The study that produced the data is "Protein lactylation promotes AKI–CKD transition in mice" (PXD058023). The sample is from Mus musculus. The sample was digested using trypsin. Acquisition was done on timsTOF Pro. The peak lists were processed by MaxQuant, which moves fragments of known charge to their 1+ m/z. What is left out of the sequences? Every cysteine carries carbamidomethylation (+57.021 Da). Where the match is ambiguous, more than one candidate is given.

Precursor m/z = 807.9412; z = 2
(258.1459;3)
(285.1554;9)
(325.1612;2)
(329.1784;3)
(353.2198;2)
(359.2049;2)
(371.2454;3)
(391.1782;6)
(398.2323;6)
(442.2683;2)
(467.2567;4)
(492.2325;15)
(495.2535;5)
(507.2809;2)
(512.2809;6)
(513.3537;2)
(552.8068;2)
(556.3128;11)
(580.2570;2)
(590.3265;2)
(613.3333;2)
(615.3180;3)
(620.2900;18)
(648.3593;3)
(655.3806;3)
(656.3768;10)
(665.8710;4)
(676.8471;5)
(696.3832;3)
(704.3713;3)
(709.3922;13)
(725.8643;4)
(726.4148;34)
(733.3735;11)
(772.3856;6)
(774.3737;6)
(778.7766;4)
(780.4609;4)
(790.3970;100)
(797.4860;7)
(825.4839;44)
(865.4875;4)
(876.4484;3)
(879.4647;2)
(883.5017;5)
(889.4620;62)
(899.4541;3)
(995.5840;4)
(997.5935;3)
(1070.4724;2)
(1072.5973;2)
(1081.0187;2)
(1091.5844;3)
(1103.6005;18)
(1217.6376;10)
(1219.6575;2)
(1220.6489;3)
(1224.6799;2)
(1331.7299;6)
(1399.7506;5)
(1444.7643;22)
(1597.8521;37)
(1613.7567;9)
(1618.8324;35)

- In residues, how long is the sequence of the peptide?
  It has 14 residues.

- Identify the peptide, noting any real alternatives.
  GLNLNK(+86.04)VGIQTDEK - 0.90

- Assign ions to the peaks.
  790.3970 [y7] | 889.4620 [y8] | 825.4839 [b7] | 726.4148 [b6] | 1444.7643 [y12] | 620.2900 [y5] | 1103.6005 [y9] | 492.2325 [y4] | 709.3922 [b6-17] | 556.3128 [internal NLNK(+86.04)] | 733.3735 [y6] | 1217.6376 [y10] | 285.1554 [b3] | 797.4860 [a7] | 391.1782 [y3] | 398.2323 [b4] | 772.3856 [y7-18] | 512.2809 [b5] | 495.2535 [b5-17] | 665.8710 [y11^2+] | 995.5840 [b9] | 865.4875 [b8-17] | 258.1459 [y2-18] | 442.2683 [internal LNK(+86.04)] | 1224.6799 [b11]

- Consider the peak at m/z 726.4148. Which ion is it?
  The peak at m/z 726.4148 is the ion b6, which here means the first 6 residues (GLNLNK), charge 1+.